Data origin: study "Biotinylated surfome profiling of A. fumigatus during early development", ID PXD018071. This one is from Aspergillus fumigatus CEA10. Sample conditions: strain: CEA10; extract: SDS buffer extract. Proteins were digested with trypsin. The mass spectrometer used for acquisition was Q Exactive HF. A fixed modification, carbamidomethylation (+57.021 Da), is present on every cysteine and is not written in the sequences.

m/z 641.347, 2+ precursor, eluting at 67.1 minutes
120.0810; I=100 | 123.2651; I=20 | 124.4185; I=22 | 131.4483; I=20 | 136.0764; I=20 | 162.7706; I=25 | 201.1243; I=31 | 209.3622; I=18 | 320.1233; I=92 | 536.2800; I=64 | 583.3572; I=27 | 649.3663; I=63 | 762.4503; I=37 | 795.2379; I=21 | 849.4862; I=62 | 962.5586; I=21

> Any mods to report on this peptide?
Modifications to report: none.

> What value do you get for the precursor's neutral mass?
A neutral mass of 1280.679 Da follows from (m/z − 1.00728) × 2.

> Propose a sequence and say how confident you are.
1. FGDLSILPTRY (99%)

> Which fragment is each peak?
immonium F at 120.0810 | immonium Y at 136.0764 | int LS at 201.1243 | b3 at 320.1233 | y4 at 536.2800 | y5 at 649.3663 | y6 at 762.4503 | y7 at 849.4862 | y8 at 962.5586

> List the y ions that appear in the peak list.
y4, y5, y6, y7 and y8.

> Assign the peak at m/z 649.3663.
m/z 649.3663 is assigned as y5, that is, the last 5 residues (LPTRY), charge 1+.